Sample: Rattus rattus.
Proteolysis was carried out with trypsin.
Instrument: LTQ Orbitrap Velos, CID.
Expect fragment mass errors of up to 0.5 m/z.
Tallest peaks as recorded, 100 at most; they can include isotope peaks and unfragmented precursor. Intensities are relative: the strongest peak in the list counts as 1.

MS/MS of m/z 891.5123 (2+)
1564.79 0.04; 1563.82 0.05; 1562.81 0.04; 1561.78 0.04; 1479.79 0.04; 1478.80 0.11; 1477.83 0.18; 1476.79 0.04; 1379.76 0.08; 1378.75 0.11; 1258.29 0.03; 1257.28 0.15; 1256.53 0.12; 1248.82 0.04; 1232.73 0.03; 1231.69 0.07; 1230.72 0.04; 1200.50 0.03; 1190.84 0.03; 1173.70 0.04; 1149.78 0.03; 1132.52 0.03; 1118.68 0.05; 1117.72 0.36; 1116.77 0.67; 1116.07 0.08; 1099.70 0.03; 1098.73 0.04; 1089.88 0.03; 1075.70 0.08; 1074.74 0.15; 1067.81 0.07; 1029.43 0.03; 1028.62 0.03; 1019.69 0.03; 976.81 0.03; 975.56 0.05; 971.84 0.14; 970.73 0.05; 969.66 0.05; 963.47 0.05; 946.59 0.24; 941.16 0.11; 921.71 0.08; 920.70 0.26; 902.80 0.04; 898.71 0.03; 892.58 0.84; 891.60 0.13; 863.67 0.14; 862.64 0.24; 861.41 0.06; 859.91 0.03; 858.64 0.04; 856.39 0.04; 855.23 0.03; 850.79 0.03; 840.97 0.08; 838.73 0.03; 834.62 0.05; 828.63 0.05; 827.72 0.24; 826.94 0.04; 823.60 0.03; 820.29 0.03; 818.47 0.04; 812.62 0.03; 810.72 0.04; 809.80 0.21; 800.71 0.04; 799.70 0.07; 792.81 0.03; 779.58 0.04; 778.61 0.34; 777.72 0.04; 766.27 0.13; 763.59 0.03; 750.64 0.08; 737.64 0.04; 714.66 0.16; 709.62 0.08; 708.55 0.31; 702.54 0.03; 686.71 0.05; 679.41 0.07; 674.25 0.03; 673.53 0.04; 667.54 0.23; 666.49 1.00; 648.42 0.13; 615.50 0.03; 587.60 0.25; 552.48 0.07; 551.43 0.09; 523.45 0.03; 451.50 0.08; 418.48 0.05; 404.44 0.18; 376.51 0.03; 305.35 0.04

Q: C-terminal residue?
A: Lysine, i.e. K.

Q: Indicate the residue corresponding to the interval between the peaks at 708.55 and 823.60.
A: The peaks are 115.05 apart, matching aspartate (D) with residue mass 115.03.

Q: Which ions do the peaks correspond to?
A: 376.51 a1+; 404.44 b1+; 451.50 y1+; 523.45 a2+; 551.43 b2+; 552.48 y2+; 648.42 b3-H2O+; 666.49 b3+; 667.54 b3+ iso1; 708.55 y4+; 709.62 y4+ iso1; 763.59 b4+; 823.60 y5+; 834.62 a5+; 862.64 b5+; 863.67 b5+ iso1; 920.70 y6+; 921.71 y6+ iso1; 1019.69 y7+; 1074.74 b7+; 1075.70 b7+ iso1; 1098.73 y8-H2O+; 1116.77 y8+; 1117.72 y8+ iso1; 1230.72 b9+; 1378.75 y10+; 1379.76 y10+ iso1

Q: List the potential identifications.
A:
* (+304.21)-VFDPVPDGVTK(+304.21): 0.99

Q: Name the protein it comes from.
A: ATP-dependent RNA helicase A (Dhx9, A0A8I6ABZ7, Rattus norvegicus), residues 701 to 711.

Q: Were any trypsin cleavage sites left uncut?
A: None were missed.

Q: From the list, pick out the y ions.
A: y1, y2, y4, y5, y6, y7, y8 and y10.

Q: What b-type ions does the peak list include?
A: b1, b2, b3, b4, b5, b7 and b9.